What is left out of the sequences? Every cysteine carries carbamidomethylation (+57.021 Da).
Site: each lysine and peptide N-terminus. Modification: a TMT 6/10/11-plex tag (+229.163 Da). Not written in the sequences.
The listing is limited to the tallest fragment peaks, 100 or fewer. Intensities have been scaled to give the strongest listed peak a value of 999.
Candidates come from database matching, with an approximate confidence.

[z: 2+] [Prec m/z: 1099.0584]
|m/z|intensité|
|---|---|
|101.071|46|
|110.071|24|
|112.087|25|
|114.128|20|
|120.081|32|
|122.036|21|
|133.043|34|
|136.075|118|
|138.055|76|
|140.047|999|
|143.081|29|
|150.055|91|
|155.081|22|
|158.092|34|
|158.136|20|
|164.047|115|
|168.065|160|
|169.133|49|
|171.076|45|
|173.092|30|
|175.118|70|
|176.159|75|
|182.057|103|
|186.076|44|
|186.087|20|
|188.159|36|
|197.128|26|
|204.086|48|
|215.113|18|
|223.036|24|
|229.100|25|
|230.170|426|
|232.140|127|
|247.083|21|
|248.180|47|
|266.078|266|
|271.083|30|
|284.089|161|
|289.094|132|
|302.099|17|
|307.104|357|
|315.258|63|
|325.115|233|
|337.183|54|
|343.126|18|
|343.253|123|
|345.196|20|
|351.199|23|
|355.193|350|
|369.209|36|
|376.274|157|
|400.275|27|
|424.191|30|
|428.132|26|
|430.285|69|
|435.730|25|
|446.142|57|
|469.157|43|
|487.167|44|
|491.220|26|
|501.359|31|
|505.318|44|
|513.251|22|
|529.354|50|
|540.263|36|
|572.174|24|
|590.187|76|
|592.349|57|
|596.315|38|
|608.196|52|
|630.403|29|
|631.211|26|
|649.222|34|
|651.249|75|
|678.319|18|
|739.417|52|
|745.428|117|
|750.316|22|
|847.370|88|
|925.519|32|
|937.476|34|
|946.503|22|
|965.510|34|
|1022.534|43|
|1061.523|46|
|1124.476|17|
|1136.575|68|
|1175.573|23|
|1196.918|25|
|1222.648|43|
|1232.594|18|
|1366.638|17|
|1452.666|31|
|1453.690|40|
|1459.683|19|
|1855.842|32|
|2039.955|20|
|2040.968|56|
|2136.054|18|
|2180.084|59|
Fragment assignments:
mz,ion
376.274,y1 +K
505.318,y2 +E
592.349,y3 +S
739.417,y4 +F
965.510,y6 +PE
1022.534,y7 +G
1136.575,y8 +N
1452.666,y11 +SND
343.253,b1 +I
430.285,b2 +S
529.354,b3 +V
630.403,b4 +T
745.428,b5 +D
946.503,b7 +SN
1061.523,b8 +D
1175.573,b9 +N
1232.594,b10 +G
315.258,a1
501.359,a3
120.081,imm F
230.170,intact tag
Proposed sequence: ISVTDSNDNGPEFSEK, 99%
Modifications: only the fixed ones
Molecular formula: C88[13C]8H151N21[15N]2O35
Theoretical neutral mass: 2196.0952 Da
Share of listed intensity explained: 22%
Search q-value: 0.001
Organism: Nematostella vectensis
Precursor neutral mass: 2196.102 Da
Stretches of unproven order: S6-N7, P11-E12

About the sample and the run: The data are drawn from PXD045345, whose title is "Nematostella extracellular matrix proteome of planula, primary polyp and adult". This one is from Nematostella vectensis. Digestion was done with trypsin. For these measurements the instrument was Q Exactive.